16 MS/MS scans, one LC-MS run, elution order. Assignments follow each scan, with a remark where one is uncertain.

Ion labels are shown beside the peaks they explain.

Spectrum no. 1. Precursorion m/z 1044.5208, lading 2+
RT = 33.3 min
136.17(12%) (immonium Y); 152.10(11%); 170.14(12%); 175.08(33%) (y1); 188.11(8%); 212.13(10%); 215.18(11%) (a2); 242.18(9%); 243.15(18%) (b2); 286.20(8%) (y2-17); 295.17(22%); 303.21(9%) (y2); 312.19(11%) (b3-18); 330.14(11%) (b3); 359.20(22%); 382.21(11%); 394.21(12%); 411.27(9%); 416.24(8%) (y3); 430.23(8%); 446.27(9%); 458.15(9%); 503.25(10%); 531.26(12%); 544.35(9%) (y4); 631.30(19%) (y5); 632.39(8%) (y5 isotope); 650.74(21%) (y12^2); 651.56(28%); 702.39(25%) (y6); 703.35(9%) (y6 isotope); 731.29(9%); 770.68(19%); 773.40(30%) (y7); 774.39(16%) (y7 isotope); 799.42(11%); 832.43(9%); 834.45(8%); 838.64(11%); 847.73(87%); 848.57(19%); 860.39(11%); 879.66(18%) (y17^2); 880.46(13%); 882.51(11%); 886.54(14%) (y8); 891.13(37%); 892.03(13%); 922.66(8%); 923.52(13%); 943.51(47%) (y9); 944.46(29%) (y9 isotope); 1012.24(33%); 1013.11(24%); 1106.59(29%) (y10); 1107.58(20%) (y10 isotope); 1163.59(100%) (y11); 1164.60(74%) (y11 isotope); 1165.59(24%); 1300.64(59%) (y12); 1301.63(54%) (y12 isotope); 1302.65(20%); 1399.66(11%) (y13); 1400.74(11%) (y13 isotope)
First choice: LESPGGM[Oxidation]VHGYGLAASQLQR picked at isotope +1
Chance of being right: 0.99
Next best: n/a
Matched intensity: 55%; Protein match: Probable protease SohB (sohB, P0AG14); Order not shown by the fragments: L1-E2, P4-M7

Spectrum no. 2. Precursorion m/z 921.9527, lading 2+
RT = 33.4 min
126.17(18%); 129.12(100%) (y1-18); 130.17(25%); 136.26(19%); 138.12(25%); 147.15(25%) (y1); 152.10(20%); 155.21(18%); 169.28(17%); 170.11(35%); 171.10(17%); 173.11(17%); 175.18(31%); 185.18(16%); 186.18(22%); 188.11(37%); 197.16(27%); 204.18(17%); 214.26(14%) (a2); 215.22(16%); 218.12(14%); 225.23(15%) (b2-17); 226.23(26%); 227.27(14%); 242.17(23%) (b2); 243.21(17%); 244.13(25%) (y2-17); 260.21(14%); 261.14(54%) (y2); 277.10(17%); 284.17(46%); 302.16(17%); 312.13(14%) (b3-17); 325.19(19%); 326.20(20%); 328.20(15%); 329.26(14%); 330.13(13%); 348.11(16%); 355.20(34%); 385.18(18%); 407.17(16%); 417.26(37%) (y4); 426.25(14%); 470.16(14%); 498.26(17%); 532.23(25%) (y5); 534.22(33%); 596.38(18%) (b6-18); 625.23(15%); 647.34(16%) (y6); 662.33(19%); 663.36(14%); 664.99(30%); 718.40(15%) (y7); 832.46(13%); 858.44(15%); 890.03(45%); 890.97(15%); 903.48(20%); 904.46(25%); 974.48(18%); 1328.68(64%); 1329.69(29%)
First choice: KLSATLESM[Oxidation]FADDGVNK picked at isotope +1
Chance of being right: 0.99
Next best: n/a
Matched intensity: 26%; Protein match: 4-alpha-glucanotransferase (malQ, P15977); Order not shown by the fragments: K1-L2, S3-F10, G14-V15

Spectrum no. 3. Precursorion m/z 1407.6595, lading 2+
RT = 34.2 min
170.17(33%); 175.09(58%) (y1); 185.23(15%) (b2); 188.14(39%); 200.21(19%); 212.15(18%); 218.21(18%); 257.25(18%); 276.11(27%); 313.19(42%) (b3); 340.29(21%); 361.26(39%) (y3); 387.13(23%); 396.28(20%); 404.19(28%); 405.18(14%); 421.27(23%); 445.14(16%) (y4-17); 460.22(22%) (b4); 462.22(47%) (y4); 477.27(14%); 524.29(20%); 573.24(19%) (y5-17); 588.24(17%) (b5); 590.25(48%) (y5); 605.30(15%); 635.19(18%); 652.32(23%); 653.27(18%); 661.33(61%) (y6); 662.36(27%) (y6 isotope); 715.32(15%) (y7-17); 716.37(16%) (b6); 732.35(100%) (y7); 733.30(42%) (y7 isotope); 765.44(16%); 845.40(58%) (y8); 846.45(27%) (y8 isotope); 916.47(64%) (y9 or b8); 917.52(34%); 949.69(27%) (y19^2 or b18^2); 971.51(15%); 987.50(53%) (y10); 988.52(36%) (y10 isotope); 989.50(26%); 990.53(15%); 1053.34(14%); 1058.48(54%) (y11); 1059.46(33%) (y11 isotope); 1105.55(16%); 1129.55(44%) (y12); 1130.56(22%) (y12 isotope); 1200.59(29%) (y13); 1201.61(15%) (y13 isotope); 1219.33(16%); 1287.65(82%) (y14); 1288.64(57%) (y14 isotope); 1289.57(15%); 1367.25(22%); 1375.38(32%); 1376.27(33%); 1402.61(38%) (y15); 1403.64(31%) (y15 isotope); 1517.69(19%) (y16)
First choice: LAQM[Oxidation]QQLSHQDDDSAAAAALAAQTGER picked at isotope +1
Chance of being right: 0.98
Next best: n/a
Matched intensity: 66%; Protein match: Protein translocase subunit SecA (secA, Q8X996); Order not shown by the fragments: L1-A2, L7-D11, G25-E26

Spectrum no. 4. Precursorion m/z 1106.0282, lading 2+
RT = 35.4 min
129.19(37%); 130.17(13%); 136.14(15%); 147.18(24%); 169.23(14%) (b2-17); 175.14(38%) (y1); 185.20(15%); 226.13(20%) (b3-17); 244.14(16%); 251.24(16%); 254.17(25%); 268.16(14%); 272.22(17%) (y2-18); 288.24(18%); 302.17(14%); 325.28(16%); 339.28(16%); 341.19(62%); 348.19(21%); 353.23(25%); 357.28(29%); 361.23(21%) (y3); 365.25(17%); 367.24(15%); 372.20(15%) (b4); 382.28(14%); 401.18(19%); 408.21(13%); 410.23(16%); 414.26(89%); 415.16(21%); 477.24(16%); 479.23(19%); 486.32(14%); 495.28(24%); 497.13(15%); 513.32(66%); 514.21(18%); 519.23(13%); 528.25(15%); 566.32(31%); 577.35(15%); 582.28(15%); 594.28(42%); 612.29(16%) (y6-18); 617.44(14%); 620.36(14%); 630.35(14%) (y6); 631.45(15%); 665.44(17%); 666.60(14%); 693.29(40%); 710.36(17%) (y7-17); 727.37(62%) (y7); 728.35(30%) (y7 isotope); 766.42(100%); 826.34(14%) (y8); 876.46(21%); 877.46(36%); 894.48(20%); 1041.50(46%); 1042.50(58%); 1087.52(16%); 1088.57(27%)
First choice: GQGETLAFAGHTDVVPPGDADR picked at isotope +1
Chance of being right: 0.35
Next best: another sequence or form (0.65)

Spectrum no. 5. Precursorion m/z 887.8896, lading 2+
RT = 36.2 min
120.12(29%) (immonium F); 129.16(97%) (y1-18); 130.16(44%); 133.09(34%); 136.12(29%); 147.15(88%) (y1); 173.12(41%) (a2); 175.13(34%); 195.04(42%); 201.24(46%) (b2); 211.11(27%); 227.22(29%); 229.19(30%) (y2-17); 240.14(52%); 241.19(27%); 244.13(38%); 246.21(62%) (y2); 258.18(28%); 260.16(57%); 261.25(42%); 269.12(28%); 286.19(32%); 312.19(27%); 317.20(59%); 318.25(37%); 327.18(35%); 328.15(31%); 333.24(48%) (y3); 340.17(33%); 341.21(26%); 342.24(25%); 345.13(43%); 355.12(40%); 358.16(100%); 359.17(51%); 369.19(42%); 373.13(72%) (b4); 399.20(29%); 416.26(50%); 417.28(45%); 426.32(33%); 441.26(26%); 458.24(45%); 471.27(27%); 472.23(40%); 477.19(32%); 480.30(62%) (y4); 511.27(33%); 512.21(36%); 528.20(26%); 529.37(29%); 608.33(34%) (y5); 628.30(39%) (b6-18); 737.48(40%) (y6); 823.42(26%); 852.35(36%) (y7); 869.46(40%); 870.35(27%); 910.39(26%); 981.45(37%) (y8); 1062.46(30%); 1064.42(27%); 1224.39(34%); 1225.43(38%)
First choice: LSDGLC[Carbamidomethyl]M[Oxidation]EDEQFSVK picked at isotope +1
Chance of being right: 0.99
Next best: n/a
Matched intensity: 30%; Protein match: Nitrite reductase (NADH) small subunit (nirD, P0A9I9); Order not shown by the fragments: L1-S2, D3-G4, L5-M7

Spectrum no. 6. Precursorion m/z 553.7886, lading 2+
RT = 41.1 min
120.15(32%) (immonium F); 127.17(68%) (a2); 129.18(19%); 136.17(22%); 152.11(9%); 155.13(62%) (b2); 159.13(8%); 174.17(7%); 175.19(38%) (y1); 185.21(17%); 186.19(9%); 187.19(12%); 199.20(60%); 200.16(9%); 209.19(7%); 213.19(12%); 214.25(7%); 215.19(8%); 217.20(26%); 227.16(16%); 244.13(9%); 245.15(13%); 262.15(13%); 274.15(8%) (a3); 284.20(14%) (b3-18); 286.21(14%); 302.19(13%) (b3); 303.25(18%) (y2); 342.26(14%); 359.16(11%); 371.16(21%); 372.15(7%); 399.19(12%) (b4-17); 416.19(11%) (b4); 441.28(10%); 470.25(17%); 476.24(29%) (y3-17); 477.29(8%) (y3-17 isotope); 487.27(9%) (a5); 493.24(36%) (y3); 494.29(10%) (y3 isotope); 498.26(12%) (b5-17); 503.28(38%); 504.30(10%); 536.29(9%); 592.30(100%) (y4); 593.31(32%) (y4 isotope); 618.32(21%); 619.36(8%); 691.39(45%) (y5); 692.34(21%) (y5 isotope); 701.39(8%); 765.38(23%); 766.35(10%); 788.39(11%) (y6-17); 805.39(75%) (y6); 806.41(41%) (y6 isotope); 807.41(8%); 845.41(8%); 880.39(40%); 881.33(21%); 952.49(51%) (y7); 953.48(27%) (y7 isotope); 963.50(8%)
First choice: GPFNVVW[Trp->Kynurenin]QR
Chance of being right: 0.90
Next best: n/a
Matched intensity: 57%; Protein match: Outer membrane protein assembly factor BamC (bamC, P0A903); Order not shown by the fragments: G1-P2

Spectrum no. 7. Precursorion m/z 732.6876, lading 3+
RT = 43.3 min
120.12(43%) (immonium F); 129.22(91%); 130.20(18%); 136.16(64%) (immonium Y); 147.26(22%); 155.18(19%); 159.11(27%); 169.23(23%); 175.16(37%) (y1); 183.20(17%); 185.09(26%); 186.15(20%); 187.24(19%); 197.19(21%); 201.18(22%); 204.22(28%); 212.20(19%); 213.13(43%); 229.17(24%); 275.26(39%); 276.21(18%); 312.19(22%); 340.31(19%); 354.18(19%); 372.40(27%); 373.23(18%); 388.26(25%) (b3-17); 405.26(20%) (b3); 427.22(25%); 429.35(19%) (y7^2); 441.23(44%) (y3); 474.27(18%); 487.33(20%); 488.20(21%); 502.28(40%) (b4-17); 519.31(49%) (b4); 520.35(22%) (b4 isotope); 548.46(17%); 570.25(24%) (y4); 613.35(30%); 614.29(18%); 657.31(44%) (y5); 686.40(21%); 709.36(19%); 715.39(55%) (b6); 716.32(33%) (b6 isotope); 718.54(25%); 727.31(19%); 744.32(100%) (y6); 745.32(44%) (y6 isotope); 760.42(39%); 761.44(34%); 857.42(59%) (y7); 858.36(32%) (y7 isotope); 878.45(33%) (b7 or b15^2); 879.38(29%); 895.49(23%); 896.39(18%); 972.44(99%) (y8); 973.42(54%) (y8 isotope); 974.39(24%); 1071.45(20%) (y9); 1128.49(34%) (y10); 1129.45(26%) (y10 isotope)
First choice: KFENPVYW[Trp->Kynurenin]GVDLSSEHER
Chance of being right: 0.90
Next best: n/a
Matched intensity: 50%; Protein match: Asparagine--tRNA ligase (asnS, P58694); Order not shown by the fragments: K1-E3, P5-V6, Y7-W8, H16-E17

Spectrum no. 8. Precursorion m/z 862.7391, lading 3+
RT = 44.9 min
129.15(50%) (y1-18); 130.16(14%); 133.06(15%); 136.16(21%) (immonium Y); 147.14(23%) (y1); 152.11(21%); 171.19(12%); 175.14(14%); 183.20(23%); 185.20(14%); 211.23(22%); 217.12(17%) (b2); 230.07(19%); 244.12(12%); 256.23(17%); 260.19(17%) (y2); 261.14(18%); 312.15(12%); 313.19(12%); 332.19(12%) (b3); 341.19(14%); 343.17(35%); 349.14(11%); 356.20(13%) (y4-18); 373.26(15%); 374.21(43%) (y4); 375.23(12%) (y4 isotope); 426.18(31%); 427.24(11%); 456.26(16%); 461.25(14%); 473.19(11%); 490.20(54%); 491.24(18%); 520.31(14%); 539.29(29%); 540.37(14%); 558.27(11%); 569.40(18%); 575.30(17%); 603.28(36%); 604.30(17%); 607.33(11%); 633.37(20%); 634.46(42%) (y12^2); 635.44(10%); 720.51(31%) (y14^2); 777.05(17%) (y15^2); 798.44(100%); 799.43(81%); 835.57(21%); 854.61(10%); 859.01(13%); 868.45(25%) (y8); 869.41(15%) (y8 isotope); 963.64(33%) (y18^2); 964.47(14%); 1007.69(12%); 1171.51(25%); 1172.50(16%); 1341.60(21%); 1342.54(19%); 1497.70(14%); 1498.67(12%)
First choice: TDDQNSPLYIGN[Deamidated]GDRAETYTGGLK
Chance of being right: 0.75
Next best: another sequence or form (0.25)

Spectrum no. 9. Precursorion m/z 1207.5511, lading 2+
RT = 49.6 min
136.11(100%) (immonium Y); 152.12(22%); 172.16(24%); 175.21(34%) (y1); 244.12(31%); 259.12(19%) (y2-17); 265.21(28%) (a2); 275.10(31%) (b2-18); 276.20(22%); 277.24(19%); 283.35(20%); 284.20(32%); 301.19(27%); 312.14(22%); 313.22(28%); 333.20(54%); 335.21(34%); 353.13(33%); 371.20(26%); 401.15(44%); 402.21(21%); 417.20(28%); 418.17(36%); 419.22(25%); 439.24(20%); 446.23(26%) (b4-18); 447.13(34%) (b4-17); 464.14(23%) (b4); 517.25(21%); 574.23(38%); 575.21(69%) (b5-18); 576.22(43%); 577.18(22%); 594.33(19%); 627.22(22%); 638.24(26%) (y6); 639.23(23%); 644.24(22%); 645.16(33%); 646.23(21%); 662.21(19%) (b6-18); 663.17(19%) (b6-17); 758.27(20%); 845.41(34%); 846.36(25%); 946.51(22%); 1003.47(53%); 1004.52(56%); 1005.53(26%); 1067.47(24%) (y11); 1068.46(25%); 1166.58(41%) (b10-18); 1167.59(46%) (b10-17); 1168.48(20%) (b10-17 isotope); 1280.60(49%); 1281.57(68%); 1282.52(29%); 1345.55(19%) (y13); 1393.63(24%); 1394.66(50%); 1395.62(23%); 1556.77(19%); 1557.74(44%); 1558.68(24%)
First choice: EYGNESIYLN[Deamidated]YGTGTLGGTM[Oxidation]TR
Chance of being right: 0.55
Next best: EYGNESIYLNYGTGTLGGTM[Oxidation]TR picked at isotope +1 (0.35)
Deamidation and a 13C precursor both add about 1 Da.
Protein match: Dimethyl sulfoxide reductase DmsA (dmsA, P18775)

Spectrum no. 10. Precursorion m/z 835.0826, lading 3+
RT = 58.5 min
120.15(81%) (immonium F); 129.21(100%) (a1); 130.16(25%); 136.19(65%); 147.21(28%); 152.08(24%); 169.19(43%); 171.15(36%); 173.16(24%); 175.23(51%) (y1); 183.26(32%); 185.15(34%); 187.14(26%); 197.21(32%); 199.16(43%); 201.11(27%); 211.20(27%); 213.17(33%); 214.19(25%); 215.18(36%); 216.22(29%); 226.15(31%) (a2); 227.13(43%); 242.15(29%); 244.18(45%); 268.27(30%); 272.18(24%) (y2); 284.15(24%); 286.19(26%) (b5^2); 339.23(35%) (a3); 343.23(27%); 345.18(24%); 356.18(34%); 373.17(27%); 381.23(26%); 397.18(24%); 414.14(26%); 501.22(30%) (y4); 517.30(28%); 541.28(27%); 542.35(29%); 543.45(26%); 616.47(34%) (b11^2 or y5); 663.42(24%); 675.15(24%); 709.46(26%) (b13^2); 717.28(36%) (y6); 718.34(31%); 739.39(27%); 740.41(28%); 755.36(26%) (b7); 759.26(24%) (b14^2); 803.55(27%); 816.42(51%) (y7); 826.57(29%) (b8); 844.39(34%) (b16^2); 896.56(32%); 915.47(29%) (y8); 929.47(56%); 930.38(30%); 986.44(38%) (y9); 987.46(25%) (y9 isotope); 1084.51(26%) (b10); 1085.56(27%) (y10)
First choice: RPLM[Oxidation]GAIAEEFADVAVVTDDNPR picked at isotope +1
Chance of being right: 0.99
Next best: n/a
Matched intensity: 37%; Protein match: UDP-N-acetylmuramoyl-L-alanyl-D-glutamate--2,6-diaminopimelate ligase (murE, Q8X9Z2); Order not shown by the fragments: R1-G5, A6-I7, F11-D13, T18-D19, D20-N21

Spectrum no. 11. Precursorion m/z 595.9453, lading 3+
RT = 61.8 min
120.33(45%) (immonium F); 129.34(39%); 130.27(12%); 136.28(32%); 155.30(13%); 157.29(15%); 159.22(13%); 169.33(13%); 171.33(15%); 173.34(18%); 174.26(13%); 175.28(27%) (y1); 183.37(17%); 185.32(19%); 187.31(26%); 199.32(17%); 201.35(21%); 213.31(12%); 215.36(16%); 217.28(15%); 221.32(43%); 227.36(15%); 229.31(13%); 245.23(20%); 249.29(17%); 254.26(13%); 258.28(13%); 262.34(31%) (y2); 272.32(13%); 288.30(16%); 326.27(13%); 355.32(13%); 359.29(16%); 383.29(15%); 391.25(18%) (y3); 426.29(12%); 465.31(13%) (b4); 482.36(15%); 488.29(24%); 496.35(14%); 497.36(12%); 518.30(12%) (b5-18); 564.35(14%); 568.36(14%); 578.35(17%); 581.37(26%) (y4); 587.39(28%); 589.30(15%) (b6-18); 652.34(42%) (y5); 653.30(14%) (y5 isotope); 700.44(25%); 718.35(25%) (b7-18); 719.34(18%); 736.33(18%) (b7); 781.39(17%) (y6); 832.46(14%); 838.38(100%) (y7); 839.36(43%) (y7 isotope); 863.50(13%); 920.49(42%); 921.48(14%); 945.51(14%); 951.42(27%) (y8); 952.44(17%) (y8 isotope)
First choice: TFTDAAEVIGEAW[Trp->Kynurenin]ESR
Chance of being right: 0.90
Next best: n/a
Matched intensity: 37%; Protein match: Methionine--tRNA ligase (metG, Q8X7E7); Order not shown by the fragments: T1-D4, A5-E7

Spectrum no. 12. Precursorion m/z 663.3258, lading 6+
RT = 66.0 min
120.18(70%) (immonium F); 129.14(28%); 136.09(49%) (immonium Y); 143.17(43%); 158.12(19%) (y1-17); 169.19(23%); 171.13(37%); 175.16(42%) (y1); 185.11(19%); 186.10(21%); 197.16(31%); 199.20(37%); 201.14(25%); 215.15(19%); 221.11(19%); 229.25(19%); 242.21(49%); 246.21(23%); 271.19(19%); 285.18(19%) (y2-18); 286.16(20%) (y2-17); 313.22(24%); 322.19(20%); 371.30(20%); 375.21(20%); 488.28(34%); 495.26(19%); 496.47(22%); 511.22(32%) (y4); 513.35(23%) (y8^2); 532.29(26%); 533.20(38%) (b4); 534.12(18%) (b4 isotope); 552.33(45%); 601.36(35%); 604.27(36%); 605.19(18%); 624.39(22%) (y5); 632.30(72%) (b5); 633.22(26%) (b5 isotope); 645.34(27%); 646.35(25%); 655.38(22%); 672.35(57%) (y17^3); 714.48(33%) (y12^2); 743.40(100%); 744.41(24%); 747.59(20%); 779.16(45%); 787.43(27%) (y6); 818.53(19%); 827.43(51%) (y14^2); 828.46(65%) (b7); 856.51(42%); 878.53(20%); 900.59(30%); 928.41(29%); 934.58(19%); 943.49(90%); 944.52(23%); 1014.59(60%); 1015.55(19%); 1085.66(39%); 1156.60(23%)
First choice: DRFNVPVSDADIEKLPYITFPEGSEEHTYLHAQR picked at isotope +1
Chance of being right: 0.50
Next best: another sequence or form (0.50)

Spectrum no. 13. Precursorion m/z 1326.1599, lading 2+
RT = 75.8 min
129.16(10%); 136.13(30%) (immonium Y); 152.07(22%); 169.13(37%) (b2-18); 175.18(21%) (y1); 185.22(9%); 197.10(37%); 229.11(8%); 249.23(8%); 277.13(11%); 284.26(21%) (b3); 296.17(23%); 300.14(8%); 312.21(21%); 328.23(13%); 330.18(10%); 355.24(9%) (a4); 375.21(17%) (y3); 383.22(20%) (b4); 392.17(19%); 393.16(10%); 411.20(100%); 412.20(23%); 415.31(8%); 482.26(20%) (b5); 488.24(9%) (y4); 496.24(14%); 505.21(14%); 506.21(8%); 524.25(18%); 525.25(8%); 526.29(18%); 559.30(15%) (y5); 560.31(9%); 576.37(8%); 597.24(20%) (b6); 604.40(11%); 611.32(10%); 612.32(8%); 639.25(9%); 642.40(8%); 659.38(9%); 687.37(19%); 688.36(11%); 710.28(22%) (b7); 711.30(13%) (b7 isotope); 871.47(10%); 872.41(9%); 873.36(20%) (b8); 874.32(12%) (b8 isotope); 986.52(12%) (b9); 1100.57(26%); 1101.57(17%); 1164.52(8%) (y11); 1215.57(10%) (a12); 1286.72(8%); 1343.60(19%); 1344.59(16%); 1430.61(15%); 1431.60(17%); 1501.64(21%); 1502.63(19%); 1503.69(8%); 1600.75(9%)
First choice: ADPVVDIYLVASGADTQSAAM[Oxidation]ALAER picked at isotope +1
Chance of being right: 0.90
Next best: n/a
Matched intensity: 31%; Protein match: Histidine--tRNA ligase (hisS, P60908); Order not shown by the fragments: A1-P3, V10-D15, T16-M21, A24-E25

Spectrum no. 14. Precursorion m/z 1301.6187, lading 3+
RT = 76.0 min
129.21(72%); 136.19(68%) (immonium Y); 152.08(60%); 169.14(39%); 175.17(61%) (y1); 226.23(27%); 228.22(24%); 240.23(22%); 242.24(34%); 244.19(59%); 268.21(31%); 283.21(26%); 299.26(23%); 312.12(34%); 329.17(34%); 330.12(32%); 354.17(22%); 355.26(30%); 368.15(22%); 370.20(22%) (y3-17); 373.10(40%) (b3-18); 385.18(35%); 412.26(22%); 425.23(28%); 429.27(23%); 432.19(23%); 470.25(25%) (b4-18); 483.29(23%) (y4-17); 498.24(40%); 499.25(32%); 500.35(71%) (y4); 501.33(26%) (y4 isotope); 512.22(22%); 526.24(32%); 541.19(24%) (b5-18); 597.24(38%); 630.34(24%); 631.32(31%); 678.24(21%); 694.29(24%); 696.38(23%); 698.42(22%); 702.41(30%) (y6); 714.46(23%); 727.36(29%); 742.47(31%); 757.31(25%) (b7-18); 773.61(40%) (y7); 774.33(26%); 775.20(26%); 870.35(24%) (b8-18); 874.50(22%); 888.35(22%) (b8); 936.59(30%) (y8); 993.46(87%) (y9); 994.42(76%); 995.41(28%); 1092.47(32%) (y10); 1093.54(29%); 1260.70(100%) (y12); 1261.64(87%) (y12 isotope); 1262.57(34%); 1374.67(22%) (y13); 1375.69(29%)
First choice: ETC[Carbamidomethyl]PASELVVGM[Oxidation]QC[Carbamidomethyl]GGSDAFSGVTANPAVGYASDLLVR picked at isotope +1
Chance of being right: 0.65
Next best: ETC[Carbamidomethyl]PASELVVGM[Oxidation]QC[Carbamidomethyl]GGSDAFSGVTAN[Deamidated]PAVGYASDLLVR (0.20)
Deamidation and a 13C precursor both add about 1 Da.
Protein match: Galactarate dehydratase (L-threo-forming) (garD, P39829)

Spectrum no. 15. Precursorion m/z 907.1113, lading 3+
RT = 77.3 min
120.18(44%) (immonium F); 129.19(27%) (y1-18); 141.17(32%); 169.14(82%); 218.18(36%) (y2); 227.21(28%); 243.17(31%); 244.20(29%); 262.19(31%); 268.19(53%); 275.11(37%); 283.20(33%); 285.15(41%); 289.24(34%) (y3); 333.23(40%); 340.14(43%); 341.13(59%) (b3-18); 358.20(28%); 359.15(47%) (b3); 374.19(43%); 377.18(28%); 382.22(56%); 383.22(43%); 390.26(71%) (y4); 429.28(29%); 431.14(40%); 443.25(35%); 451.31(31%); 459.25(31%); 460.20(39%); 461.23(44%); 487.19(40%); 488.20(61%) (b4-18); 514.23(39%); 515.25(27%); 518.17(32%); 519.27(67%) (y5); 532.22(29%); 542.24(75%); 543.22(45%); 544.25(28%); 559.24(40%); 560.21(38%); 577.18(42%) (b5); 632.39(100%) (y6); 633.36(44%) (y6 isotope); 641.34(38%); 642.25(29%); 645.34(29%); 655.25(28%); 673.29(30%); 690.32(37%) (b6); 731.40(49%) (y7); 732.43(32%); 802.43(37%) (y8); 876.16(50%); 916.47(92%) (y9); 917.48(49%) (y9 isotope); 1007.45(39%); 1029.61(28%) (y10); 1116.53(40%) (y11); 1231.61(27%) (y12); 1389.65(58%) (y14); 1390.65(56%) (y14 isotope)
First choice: ENN[Deamidated]FALPAVNC[Carbamidomethyl]VGTDSINAVLETAAK
Chance of being right: 0.65
Next best: EN[Deamidated]NFALPAVNC[Carbamidomethyl]VGTDSINAVLETAAK (0.10); another sequence or form (0.25)
Positional isomers that this scan does not fully resolve.

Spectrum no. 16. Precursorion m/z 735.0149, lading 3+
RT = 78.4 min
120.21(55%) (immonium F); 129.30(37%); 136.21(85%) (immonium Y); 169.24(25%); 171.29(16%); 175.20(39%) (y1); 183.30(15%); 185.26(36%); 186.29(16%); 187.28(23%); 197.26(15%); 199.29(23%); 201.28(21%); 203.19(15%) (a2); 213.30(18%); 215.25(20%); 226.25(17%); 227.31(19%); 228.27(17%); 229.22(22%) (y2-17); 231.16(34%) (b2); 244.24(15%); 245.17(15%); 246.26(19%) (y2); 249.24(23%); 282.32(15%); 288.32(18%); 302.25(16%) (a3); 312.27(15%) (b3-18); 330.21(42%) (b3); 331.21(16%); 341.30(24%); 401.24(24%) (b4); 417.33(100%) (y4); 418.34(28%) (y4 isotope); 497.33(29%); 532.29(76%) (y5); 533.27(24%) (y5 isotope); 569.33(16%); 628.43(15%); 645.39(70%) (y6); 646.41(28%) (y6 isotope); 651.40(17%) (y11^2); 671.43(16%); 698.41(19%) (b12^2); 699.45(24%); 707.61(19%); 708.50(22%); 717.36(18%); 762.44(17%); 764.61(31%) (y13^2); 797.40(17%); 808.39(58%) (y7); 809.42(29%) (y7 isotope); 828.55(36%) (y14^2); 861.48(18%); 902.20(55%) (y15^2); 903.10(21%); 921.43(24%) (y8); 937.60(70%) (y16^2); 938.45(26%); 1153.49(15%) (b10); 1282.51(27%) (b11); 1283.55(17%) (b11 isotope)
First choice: DDVAFQIINDELYLDGNAR, carrying a sodium ion in place of a proton (+21.982 Da) at an undetermined site
Chance of being right: 0.90
Next best: n/a

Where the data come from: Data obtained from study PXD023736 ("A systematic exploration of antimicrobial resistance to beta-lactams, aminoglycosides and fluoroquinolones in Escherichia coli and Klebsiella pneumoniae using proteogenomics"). In terms of species, the sample is from Escherichia coli. Experimental condition: material: cell pellet; medium: Mueller-Hinton II broth; time: overnight culture. Digestion of the proteins employed trypsin. Instrument: Orbitrap Fusion Lumos; fragmentation: HCD. Fragment masses are of low resolution, good to about 0.5 m/z.